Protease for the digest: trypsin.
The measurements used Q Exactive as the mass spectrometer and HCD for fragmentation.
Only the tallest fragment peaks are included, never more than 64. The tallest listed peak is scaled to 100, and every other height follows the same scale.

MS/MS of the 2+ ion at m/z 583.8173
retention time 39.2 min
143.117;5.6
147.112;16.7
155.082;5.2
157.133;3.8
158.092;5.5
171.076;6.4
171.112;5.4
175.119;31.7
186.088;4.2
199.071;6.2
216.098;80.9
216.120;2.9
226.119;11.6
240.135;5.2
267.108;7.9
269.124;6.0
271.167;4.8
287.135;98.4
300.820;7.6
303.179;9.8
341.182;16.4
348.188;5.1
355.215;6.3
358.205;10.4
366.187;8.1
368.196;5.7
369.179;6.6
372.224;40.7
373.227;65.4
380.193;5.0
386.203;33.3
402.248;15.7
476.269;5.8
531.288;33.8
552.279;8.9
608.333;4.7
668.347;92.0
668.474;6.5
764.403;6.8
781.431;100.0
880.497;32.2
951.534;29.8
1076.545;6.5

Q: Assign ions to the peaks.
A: y1 +R (175.119) | y2 +Q (303.179) | y3 +V (402.248) | y4 +E (531.288) | y5 +H (668.347) | y6 +I (781.431) | y7 +V (880.497) | y8 +A (951.534) | y8^2 (476.269) | b2 +TN (216.098) | b3 +A (287.135) | b4 +V (386.203) | y1-NH3 (158.092) | y6-NH3 (764.403) | b2-NH3 (199.071) | b3-H2O (269.124) | b4-H2O (368.196) | b4-NH3 (369.179) | internal AV-CO (143.117) | internal AV (171.112) | internal NA (186.088) | internal HE (267.108) | internal IHE (380.193)

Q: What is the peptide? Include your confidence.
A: TNAVIHEVQR
Estimated probability: 99%
Next best: none found